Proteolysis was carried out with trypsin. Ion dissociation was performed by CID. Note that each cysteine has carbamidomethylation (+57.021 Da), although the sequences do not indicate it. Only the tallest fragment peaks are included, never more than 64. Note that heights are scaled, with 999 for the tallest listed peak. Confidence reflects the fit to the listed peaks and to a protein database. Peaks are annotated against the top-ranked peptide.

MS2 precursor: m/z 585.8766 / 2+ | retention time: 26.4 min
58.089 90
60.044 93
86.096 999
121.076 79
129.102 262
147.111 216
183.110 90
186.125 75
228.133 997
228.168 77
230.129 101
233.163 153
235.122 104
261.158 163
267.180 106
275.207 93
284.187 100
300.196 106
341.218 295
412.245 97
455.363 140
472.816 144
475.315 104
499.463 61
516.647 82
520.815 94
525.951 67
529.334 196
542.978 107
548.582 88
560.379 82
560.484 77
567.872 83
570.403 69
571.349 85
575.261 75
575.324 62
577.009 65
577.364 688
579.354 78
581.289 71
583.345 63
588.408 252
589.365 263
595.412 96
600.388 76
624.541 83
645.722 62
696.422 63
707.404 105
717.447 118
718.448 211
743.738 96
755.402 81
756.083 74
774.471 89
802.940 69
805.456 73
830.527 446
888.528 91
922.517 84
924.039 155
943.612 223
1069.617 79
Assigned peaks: y1 +K 147.111, y2 +K 275.207, y4 +SL 475.315, y5 +L 588.408, y6 +E 717.447, y7 +L 830.527, y8 +I 943.612, y9^2+ +N 529.334, b2 +LN 228.133, b3 +I 341.218, b5 +LE 583.345, b6 +L 696.422, y1-18 129.102, y5-18 570.403, y9-17^2+ 520.815, precursor-17^2+ 577.364, immonium S 60.044, immonium L/I 86.096
ID: LNILELSLKK (confidence 99%)
PTMs: none | Calculated mass: 1169.7384 Da | Explained intensity: 54% | Cleavages seen: 8 of 9 | Observed mass: 1169.739 Da | Residues the ladder does not order: S7-L8